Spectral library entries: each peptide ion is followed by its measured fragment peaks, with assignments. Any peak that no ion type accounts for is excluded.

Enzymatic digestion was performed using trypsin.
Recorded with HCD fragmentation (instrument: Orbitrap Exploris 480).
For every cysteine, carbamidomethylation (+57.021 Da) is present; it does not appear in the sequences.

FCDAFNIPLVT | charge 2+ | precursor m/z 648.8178
- 120.064 (10) <y1>
- 120.079 (100) <F immonium>
- 201.121 (38) <y2-H2O>
- 219.131 (18) <y2>
- 308.103 (6) <b2>
- 310.210 (16) <PLV internal>
- 333.154 (6) <AFN internal>
- 347.099 (7) <CDA internal>
- 423.127 (10) <b3>
- 429.266 (15) <y4>
- 494.161 (11) <b4>
- 738.251 (7) <b6-NH3>
- 755.270 (18) <b6>
- 851.322 (13) <b7-NH3>
- 868.355 (28) <b7>
Assignment confidence: 0.99

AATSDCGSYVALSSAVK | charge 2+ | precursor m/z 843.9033
- 115.086 (31) <a2>
- 129.101 (29) <y1-H2O>
- 130.086 (15) <y1-NH3>
- 133.042 (17) <C(cam) immonium>
- 136.075 (15) <Y immonium>
- 143.080 (66) <b2>
- 147.112 (34) <y1>
- 161.091 (13) <TS-CO internal>
- 171.075 (25) <TS-H2O internal>
- 173.091 (9) <AT internal>
- 189.085 (12) <TS internal>
- 226.117 (23) <b3-H2O>
- 244.128 (35) <b3>
- 246.181 (14) <y2>
- 276.062 (9) <DC internal>
- 286.102 (25) <TSD-H2O internal>
- 304.111 (22) <TSD internal>
- 313.149 (19) <b4-H2O>
- 317.217 (12) <y3>
- 404.248 (28) <y4>
- 428.170 (18) <b5-H2O>
- 446.186 (9) <b5>
- 491.279 (67) <y5>
- 604.363 (36) <y6>
- 675.394 (100) <y7>
- 774.465 (54) <y8>
- 937.534 (52) <y9>
- 1024.564 (38) <y10>
- 1063.568 (9) <y11-H2O>
- 1081.580 (96) <y11>
- 1241.610 (61) <y12>
- 1356.635 (50) <y13>
- 1443.664 (41) <y14>
- 1544.710 (9) <y15>
Assignment confidence: 0.99